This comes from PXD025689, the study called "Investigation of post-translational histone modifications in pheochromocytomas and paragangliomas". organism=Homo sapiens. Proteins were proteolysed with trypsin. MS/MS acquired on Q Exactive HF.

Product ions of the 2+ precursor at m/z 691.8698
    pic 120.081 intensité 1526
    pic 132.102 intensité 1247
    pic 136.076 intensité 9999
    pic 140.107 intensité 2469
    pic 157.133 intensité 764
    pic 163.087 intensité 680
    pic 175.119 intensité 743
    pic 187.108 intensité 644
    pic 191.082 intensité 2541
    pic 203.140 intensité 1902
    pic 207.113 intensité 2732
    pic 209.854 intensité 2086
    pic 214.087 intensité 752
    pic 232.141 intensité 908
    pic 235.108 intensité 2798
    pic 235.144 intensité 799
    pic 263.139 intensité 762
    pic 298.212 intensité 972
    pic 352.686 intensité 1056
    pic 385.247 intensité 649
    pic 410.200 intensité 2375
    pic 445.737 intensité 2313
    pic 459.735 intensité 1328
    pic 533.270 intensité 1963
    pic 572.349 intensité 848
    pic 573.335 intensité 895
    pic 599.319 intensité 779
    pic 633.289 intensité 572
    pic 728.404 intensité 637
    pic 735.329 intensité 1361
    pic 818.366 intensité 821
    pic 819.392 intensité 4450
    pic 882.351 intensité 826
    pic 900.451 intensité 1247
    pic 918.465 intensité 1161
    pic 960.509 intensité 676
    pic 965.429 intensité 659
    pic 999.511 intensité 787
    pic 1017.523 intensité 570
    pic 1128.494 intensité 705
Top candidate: K(+56.03)TVTAM(+15.99)DVVYAL
Confidence in the match: possible, 50%
Runners-up: (+56.03)-KTVTAM(+15.99)DVVYAL [unlikely, 35%]
The fragments leave the site open.
Source protein: Histone H4 (H4C1, P62805)
Organism: Homo sapiens
Ions assigned under the best match: 136.076 [immonium Y] | 819.392 [b7] | 235.108 [int YA] | 207.113 [int YA-CO] | 410.200 [b7^2] | 203.140 [y2] | 459.735 [b8^2] | 132.102 [y1] | 900.451 [b8-H2O] | 918.465 [b8] | 352.686 [b6^2] | 235.144 [int VY-CO] | 999.511 [b9-H2O] | 157.133 [a1] | 263.139 [int VY] | 385.247 [b3] | 1017.523 [b9]